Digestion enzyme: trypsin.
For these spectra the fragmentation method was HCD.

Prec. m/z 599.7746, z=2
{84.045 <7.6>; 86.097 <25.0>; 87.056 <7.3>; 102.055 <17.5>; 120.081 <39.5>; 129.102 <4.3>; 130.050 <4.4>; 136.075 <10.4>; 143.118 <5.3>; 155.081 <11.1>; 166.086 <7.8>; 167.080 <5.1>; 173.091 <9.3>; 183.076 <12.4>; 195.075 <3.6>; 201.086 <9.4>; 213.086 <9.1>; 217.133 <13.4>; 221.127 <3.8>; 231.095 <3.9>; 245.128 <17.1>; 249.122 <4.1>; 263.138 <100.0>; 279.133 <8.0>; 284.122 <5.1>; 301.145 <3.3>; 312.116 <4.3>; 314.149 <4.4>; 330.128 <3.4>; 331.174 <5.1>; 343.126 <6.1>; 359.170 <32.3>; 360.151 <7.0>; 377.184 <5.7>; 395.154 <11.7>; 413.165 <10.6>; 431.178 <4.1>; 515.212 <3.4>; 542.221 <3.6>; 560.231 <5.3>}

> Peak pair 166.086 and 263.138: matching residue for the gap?
The gap comes to 97.052. The residue that fits is proline (P), residue mass 97.053.

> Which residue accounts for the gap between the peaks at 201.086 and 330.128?
For a gap of 129.042, the match is glutamate (E), with residue mass 129.043.

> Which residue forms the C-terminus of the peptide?
F, that is, phenylalanine.

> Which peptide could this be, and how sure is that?
EAETFPFNPF
Estimated confidence: 0.99
Competing matches: nothing close

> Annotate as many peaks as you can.
84.045 (Imm-E-H2O), 87.056 (Imm-N), 102.055 (a1), 120.081 (Imm-F), 166.086 (y1), 173.091 (a2), 183.076 (b2-H2O), 201.086 (b2), 213.086 (int(ET-H2O)), 221.127 (int(TF-CO)), 231.095 (int(ET)), 245.128 (y2-H2O), 249.122 (int(TF)), 263.138 (y2), 312.116 (b3-H2O), 330.128 (b3), 359.170 (y3-H2O), 360.151 (y3-NH3), 377.184 (y3), 413.165 (b4-H2O), 431.178 (b4), 560.231 (b5-H2O)

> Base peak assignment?
At m/z 263.138 the ion is y2, which denotes the last 2 residues (PF), charge 1+.

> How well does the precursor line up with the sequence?
The mass error is +0.3 ppm, as the calculated m/z is 599.7744.